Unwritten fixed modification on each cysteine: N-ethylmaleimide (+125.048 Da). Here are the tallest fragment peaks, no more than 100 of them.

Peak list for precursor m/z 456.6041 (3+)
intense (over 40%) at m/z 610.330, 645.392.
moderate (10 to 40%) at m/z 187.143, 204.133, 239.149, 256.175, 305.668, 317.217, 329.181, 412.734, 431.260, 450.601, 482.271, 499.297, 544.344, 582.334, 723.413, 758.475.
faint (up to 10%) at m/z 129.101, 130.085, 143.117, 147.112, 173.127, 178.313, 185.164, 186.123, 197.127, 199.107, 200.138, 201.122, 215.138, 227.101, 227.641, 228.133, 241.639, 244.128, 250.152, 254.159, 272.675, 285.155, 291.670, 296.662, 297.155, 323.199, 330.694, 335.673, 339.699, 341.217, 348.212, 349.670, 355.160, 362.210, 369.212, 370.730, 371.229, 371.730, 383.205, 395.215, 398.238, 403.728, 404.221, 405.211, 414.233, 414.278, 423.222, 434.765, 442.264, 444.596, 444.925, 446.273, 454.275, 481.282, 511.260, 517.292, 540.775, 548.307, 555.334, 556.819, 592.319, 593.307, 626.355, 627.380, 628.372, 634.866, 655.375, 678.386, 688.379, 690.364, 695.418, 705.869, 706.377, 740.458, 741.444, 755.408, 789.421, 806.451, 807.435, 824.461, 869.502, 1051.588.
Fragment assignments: 147.112 [y1] | 204.133 [y2] | 317.217 [y3] | 431.260 [y4] | 544.344 [y5] | 272.675 [y5++] | 645.392 [y6] | 323.199 [y6++] | 758.475 [y7] | 556.819 [y10++] | 634.866 [y11++] | 256.175 [b2] | 482.271 [b4] | 241.639 [b4++] | 610.330 [b5] | 305.668 [b5++] | 723.413 [b6] | 362.210 [b6++] | 824.461 [b7] | 412.734 [b7++] | 1051.588 [b9] | 129.101 [y1-H2O] | 130.085 [y1-NH3] | 186.123 [y2-H2O] | 414.233 [y4-NH3] | 627.380 [y6-H2O] | 740.458 [y7-H2O] | 741.444 [y7-NH3] | 371.229 [y7-NH3++] | 869.502 [y8-NH3] | 434.765 [y8-H2O++] | 548.307 [y10-NH3++] | 626.355 [y11-NH3++] | 239.149 [b2-NH3] | 592.319 [b5-H2O] | 593.307 [b5-NH3] | 296.662 [b5-H2O++] | 297.155 [b5-NH3++] | 806.451 [b7-H2O] | 807.435 [b7-NH3] | 403.728 [b7-H2O++] | 404.221 [b7-NH3++] | 517.292 [b9-H2O++] | 454.275 [a4] | 582.334 [a5] | 695.418 [a6] | 450.601 [prec-H2O+++] | 187.143 [IT-CO internal] | 197.127 [IT-H2O internal] | 199.107 [PE-CO internal] | 200.138 [IN-CO internal] | 215.138 [IT internal] | 227.101 [PE internal] | 228.133 [IN internal] | 254.159 [RP internal] | 285.155 [NIG internal] | 329.181 [TIN internal] | 341.217 [INI internal] | 355.160 [PEQ internal] | 383.205 [RPE internal] | 398.238 [INIG internal] | 442.264 [ITIN internal] | 511.260 [RPEQ internal]
Peptide call: VRPEQITINIGK
Posterior probability: 0.99
Error: -2.0 ppm

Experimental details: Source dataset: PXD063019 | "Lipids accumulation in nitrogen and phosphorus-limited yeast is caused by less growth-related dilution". The study covers Yarrowia lipolytica and Rhodotorula toruloides. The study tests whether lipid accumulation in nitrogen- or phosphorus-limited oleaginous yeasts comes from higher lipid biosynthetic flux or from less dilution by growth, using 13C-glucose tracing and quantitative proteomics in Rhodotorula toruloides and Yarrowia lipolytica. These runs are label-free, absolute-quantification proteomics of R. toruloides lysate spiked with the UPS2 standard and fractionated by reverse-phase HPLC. The sample: strain: IFO0880; material: cells; method: label-free data-dependent acquisition, Orbitrap Fusion Lumos. Digestion protease: trypsin. The fragmentation method was HCD.